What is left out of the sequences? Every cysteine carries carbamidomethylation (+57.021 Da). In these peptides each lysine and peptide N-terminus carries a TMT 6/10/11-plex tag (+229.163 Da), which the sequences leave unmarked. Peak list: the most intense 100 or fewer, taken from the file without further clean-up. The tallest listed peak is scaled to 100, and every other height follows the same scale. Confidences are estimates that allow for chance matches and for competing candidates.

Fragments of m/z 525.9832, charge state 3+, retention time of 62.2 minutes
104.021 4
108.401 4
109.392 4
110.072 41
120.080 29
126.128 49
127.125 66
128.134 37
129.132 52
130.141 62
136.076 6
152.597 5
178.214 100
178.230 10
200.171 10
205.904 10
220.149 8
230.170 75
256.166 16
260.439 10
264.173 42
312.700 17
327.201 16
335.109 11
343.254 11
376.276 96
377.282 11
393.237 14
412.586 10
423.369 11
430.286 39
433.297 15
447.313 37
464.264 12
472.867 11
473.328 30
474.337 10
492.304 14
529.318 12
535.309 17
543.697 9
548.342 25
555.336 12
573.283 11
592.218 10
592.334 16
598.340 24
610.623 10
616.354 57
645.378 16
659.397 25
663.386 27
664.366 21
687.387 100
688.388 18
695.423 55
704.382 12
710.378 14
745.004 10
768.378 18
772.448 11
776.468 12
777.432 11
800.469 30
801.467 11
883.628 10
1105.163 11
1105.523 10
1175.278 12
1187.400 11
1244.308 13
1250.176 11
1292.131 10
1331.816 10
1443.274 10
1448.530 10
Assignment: LDASAILDTAK (confidence 99%)
Theoretical neutral mass: 1574.9285 Da | Precursor error: -0.5 ppm | Cleavages seen: 8 of 10 | Protein: Leucine-rich PPR motif-containing protein, mitochondrial (Lrpprc, Q6PB66) | Position in protein: 739-749 | Taxon: Mus musculus
Labelled peaks: 687.39 b5 | 376.28 y1 | 230.17 cleaved tag | 127.13 reporter ion | 130.14 reporter ion | 616.35 b4 | 129.13 reporter ion | 126.13 reporter ion | 430.29 a2 | 447.31 y2 | 128.13 reporter ion | 800.47 b6 | 663.39 y4 | 598.34 b4-H2O | 688.39 b5 13C | 645.38 y4-H2O | 776.47 y5 | 529.32 b3 | 377.28 y1 13C | 801.47 b6 13C | 343.25 b1

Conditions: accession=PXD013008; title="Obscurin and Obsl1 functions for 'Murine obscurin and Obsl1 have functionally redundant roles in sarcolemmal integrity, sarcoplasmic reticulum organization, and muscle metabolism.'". Organism(s): Mus musculus. Conditions of this sample: run type: fraction series; material: tibialis anterior muscle. Proteolysis: trypsin. Which instrument and fragmentation? LTQ Orbitrap Elite and HCD.